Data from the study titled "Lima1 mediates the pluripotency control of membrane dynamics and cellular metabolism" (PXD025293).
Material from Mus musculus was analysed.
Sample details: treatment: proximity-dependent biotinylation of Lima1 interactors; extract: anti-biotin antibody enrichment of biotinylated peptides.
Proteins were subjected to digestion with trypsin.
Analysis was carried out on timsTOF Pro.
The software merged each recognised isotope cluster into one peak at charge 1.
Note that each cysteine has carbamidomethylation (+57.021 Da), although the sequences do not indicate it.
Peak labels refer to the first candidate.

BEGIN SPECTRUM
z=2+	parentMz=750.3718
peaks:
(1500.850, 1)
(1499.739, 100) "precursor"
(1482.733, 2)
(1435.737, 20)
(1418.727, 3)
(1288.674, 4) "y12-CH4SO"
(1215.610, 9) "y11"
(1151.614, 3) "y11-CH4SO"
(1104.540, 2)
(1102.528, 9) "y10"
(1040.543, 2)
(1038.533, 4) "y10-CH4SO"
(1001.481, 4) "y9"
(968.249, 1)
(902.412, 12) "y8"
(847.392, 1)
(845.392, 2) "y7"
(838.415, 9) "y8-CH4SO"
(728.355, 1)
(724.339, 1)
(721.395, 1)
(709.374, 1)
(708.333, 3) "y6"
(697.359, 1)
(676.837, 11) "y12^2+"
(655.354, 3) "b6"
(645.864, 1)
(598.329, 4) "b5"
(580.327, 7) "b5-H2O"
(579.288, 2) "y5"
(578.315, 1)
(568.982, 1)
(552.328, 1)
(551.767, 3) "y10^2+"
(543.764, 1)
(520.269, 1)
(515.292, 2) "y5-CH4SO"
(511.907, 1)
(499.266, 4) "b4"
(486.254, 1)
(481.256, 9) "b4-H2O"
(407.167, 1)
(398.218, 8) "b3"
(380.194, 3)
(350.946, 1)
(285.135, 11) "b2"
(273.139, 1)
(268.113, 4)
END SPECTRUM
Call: FHITVGHETVM[+15.9949]GR
Confidence: confident
PTMs: oxidation on M11 | Precursor error: -4.0 ppm | Explained intensity: 79% | Bond coverage: 8 of 12 | Protein: Selenocysteine-specific elongation factor (Eefsec, Q9JHW4) | Protein positions: 321-333 | Species: Mus musculus | Measured neutral mass: 1498.729 Da